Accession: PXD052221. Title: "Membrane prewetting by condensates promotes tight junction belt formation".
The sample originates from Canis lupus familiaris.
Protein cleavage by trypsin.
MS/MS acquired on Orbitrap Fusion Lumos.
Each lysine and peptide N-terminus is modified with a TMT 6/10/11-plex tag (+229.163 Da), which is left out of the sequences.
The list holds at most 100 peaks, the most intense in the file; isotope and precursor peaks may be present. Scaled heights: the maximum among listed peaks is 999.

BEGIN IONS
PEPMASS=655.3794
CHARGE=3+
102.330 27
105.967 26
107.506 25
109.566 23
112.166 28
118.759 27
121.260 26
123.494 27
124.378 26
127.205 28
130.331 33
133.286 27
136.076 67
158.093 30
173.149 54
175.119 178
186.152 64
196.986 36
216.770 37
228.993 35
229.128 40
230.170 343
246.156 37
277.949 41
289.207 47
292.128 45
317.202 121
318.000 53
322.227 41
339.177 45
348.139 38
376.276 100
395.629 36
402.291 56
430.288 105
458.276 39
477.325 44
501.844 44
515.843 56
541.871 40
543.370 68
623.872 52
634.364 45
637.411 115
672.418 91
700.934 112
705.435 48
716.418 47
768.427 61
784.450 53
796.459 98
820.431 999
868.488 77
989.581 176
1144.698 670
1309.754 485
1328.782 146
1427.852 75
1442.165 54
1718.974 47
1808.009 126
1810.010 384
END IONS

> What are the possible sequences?
SILEKDPSVYQAR (near certain)

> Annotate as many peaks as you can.
y7 = 820.431, b6 = 1144.698, cleaved tag = 230.170, y1 = 175.119, b8 = 1328.782, b1 = 317.202, b2 = 430.288, b4 = 672.418, b9 = 1427.852, b3 = 543.370, imm. Y = 136.076, a2 = 402.291, b11 = 1718.974, a1 = 289.207, YQ internal = 292.128, y2-NH3 = 229.128, y2 = 246.156, y1-NH3 = 158.093

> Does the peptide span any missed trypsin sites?
Missed cleavages: 1; C-terminal to K5.

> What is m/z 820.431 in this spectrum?
That's y7 at m/z 820.431, in other words the last 7 residues (PSVYQAR), charge 1+.

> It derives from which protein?
Tetratricopeptide repeat protein 1 (TTC1, A0A8C0NA46), residues 215 to 227.

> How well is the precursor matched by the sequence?
Calculated m/z: 655.3788; error: +1.0 ppm.